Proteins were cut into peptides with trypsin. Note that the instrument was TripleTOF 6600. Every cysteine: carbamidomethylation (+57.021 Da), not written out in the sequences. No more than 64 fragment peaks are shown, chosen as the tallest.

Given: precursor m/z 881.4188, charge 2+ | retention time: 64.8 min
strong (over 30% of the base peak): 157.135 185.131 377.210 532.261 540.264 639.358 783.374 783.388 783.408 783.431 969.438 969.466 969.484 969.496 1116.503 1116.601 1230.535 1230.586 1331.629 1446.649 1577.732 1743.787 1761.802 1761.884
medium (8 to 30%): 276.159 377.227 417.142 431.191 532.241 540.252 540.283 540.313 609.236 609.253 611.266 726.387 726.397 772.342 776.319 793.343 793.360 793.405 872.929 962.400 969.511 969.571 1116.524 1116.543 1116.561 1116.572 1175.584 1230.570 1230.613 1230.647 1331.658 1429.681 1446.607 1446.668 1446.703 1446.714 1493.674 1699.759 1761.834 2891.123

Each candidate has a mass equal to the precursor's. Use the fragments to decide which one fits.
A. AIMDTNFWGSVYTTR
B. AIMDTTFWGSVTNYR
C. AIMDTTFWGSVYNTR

Answer A: AIMDTNFWGSVYTTR.

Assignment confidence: near certain
Peaks accounted for:
- 157.14: a2
- 185.13: b2
- 377.21: y3
- 431.19: b4
- 532.24: b5
- 540.28: y4
- 639.36: y5
- 726.39: y6
- 776.32: b7-NH3
- 783.41: y7
- 793.36: b7
- 962.40: b8-NH3
- 969.48: y8
- 1116.54: y9
- 1230.59: y10
- 1331.63: y11
- 1446.67: y12
- 1577.73: y13
- 1761.83: precursor